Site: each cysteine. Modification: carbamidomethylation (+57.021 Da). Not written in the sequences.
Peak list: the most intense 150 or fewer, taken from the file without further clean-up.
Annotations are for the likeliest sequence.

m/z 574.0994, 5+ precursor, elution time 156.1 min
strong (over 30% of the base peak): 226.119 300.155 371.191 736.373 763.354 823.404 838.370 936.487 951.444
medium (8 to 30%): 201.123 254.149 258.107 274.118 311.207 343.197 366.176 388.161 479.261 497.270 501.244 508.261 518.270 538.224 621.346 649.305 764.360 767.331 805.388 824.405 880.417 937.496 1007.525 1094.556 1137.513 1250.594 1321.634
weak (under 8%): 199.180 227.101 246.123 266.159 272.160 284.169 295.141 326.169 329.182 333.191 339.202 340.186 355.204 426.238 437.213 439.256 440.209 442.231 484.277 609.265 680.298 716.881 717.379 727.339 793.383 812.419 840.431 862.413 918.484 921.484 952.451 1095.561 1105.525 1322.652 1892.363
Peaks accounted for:
- y2, 284.169
- y3, 355.204
- y4, 508.261
- y5, 621.346
- y6, 736.373
- y7, 823.404
- y8, 936.487
- y9, 1007.525
- y10, 1094.556
- y14++, 716.881
- b3, 300.155
- b4, 371.191
- b5, 484.277
- b14, 1321.634
- y2-H2O, 266.159
- y4-NH3++, 246.123
- y7-H2O, 805.388
- y8-H2O, 918.484
- a3, 272.160
- a4, 343.197
- internal LS, 201.123
- internal PGA, 226.119
- internal ADA, 258.107
- internal DLP, 326.169
- internal GALS, 329.182
- internal LPGA, 339.202
- internal HLD, 366.176
- internal PGALSA, 497.270
- y14++ 13C, 717.379
- y7 13C, 824.405
- y8 13C, 937.496
- y10 13C, 1095.561
Call: IADALASAAGHLDDLPGALSALSDLH(ox)AHK (0.90)
PTMs: oxidation on H26
Formula: C124H200N36O42
Monoisotopic mass: 2865.4621 Da
Mass error: -0.5 ppm
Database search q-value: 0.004
Observed mass: 2865.461 Da
Order not fixed by the main ion series: I1-D3, A6-D14, P16-L19, H28-K29

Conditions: The proteins had been digested by trypsin. Measurements were performed with Q Exactive Plus as the instrument.